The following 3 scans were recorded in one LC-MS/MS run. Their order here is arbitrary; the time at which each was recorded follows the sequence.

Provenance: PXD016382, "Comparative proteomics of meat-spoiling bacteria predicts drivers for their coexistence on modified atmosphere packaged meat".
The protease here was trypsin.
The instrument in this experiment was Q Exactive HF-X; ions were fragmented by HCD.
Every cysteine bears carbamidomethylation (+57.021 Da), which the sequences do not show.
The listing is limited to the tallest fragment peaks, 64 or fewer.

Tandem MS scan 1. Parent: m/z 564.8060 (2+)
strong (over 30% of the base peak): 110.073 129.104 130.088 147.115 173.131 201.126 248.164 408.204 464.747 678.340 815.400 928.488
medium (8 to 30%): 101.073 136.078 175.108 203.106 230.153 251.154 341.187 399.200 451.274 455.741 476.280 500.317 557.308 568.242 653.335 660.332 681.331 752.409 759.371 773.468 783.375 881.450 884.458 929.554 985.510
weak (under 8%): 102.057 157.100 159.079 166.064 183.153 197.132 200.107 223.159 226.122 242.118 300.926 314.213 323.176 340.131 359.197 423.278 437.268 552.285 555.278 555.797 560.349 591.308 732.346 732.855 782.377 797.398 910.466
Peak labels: 147.115 (y1); 248.164 (y2); 476.280 (y4); 591.308 (y5); 678.340 (y6); 815.400 (y7); 408.204 (y7(2+)); 928.488 (y8); 464.747 (y8(2+)); 201.126 (b2); 314.213 (b3); 451.274 (b4); 653.335 (b6); 752.409 (b7); 881.450 (b8); 129.104 (y1-18); 130.088 (y1-17); 230.153 (y2-18); 359.197 (y3-18); 660.332 (y6-18); 797.398 (y7-18); 399.200 (y7-18(2+)); 455.741 (y8-18(2+)); 173.131 (a2); 423.278 (a4); 555.797 (prec-18(2+)); 223.159 (internal LH-28); 251.154 (internal LH); 340.131 (internal HSD); 102.057 (imm(E)); 110.073 (imm(H))
Assignment: TVLHSDVETK
Assignment confidence: 99%
Retention time: 27.9 min

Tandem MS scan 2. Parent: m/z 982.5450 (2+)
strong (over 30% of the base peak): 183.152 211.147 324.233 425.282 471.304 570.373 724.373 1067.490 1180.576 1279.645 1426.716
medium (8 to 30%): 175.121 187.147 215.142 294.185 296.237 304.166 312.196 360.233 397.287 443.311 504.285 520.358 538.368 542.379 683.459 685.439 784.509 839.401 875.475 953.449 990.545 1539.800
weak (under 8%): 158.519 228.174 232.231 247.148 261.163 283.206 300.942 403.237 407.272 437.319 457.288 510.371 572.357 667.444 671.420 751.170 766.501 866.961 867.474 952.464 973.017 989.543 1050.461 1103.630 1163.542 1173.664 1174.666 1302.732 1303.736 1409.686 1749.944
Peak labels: 175.121 (y1); 304.166 (y2); 403.237 (y3); 504.285 (y4); 724.373 (y6); 839.401 (y7); 953.449 (y8); 1067.490 (y9); 1180.576 (y10); 1279.645 (y11); 1426.716 (y12); 1539.800 (y13); 1749.944 (y15); 875.475 (y15(2+)); 215.142 (b2); 312.196 (b3); 425.282 (b4); 538.368 (b5); 685.439 (b6); 784.509 (b7); 1050.461 (y9-17); 1163.542 (y10-17); 1409.686 (y12-17); 866.961 (y15-17(2+)); 294.185 (b3-18); 407.272 (b4-18); 520.358 (b5-18); 766.501 (b7-18); 187.147 (a2); 397.287 (a4); 510.371 (a5); 183.152 (internal PL-28); 211.147 (internal PL); 247.148 (internal FV); 261.163 (internal IF); 324.233 (internal PLI); 360.233 (internal IFV); 471.304 (internal PLIF); 570.373 (internal PLIFV); 683.459 (internal PLIFVI)
Assignment: LTPLIFVINNN[+0.9840]GYTVER
Assignment confidence: 99%
Retention time: 61.6 min

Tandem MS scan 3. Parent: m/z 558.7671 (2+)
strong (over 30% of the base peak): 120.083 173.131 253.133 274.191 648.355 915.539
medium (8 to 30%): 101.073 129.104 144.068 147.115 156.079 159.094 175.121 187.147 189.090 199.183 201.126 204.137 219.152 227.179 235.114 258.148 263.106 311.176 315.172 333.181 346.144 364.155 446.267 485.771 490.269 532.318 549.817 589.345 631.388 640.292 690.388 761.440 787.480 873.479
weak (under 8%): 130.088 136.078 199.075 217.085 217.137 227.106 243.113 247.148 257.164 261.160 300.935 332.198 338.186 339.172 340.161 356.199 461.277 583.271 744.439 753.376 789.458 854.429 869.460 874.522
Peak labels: 156.079 (y1); 253.133 (y2); 583.271 (y5); 640.292 (y6); 753.376 (y7); 854.429 (y8); 263.106 (b2); 364.155 (b3); 346.144 (b3-18); 120.083 (imm(F)); 159.094 (imm(W))
Assignment: FDTLGGWSPH
Assignment confidence: 99%
Retention time: 48.3 min